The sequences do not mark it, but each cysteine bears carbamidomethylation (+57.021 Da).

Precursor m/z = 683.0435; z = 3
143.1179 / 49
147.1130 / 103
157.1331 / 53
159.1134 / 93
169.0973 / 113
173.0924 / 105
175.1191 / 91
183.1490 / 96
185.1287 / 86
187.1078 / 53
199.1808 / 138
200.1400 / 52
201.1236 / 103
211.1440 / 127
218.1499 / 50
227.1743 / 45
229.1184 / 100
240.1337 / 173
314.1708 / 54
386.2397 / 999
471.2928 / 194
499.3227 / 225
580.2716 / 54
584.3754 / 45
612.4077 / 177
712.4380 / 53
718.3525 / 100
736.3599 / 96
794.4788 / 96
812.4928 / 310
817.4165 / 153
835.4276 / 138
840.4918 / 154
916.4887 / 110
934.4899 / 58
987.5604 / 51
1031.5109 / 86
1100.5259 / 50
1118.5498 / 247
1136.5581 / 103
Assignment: EAGLVHEVVDSVEALLPAAK
Assignment confidence: confident, 99%
Alternatives: nothing close
Modifications: none | Elemental formula: C91H151N23O30 | Calculated mass: 2046.0997 Da | Precursor error: +4.4 ppm | Intensity explained: 86% | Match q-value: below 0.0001
Explained peaks:
147.11: y1
157.13: int. AL-CO
159.11: int. SV-CO
169.10: int. PA
173.09: a2
183.15: int. LP-CO
185.13: int. AL
187.11: int. SV
199.18: int. LL-CO
200.14: y2-H2O
201.12: y2-NH3
211.14: int. LP
218.15: y2
227.17: int. LL
229.12: int. EV
240.13: int. PAA
314.17: int. VVD
386.24: y4
499.32: y5
612.41: y6
718.35: b14^2+
736.36: b7
794.48: y8-H2O
812.49: y8
817.42: b8-H2O
835.43: b8
916.49: b9-H2O
934.49: b9
1031.51: b10-H2O
1118.55: b11-H2O
1136.56: b11

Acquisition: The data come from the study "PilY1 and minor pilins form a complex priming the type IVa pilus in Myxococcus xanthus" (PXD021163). Organism(s): Myxococcus xanthus DK 1622. Sample conditions: strain: DK1622 derivative. Cleaved with trypsin. Data acquired on Q Exactive.